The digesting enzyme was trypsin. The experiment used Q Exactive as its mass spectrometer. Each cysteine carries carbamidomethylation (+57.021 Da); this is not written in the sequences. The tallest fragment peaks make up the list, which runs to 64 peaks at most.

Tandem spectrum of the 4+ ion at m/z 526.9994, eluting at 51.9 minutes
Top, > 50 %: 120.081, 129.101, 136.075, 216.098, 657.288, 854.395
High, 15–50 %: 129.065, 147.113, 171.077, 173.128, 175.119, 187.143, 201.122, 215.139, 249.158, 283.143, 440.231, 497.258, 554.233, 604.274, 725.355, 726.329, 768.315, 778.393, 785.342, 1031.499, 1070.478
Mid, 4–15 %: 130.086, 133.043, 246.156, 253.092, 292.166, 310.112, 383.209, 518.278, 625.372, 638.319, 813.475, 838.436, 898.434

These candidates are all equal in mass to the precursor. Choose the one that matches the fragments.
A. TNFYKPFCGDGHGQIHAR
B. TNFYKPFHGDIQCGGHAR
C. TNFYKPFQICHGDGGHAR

B

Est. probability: 0.99
Marked peaks:
- 120.081: immonium F
- 136.075: immonium Y
- 657.288: y6
- 216.098: b2
- 175.119: y1
- 497.258: y5
- 785.342: y7
- 1070.478: y10
- 726.329: y13^2
- 554.233: int. PFHGD
- 604.274: b10^2
- 440.231: y4
- 768.315: y7-NH3
- 246.156: y2
- 133.043: immonium C(cam)
- 310.112: int. HGD
- 898.434: b7
- 383.209: y3
- 292.166: int. YK